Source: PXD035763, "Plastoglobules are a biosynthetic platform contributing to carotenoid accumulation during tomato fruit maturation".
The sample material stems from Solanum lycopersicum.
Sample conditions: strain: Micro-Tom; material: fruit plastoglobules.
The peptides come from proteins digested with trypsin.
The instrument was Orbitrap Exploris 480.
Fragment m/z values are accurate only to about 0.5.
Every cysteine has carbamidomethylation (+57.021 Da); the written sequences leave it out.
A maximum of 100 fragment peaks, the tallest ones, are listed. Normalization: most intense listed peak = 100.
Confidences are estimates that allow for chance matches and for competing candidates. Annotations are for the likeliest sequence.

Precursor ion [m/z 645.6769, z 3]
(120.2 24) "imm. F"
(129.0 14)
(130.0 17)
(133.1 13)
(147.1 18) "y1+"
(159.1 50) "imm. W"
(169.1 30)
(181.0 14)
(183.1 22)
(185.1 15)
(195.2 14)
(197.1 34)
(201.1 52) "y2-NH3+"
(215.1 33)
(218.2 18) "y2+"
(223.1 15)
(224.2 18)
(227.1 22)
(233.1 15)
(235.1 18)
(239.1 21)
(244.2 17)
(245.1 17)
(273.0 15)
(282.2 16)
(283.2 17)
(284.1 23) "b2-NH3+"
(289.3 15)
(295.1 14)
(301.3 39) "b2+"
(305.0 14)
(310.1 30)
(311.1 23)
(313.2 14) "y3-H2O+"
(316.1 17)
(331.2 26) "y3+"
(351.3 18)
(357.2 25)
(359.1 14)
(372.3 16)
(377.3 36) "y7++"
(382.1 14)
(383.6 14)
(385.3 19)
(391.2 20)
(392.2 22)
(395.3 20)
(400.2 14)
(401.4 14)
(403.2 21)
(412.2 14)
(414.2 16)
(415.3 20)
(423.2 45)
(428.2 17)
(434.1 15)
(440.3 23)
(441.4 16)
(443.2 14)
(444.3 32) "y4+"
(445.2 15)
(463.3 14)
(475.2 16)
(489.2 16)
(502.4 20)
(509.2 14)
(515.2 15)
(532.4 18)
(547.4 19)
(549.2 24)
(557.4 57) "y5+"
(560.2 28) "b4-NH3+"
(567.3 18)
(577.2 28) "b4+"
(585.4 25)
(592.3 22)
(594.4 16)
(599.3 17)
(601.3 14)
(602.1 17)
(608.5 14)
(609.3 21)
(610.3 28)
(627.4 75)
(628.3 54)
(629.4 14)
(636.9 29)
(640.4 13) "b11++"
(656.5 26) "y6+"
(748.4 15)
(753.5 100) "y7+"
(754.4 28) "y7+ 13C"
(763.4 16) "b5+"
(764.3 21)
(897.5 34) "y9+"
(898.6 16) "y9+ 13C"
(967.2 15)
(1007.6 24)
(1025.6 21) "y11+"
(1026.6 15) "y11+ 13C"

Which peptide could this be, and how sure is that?
WNFEWFGAGSPVLLLAK, 99%

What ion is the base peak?
m/z: 753.5 | Ion: y7+ | Description: the last 7 residues (PVLLLAK), charge 1+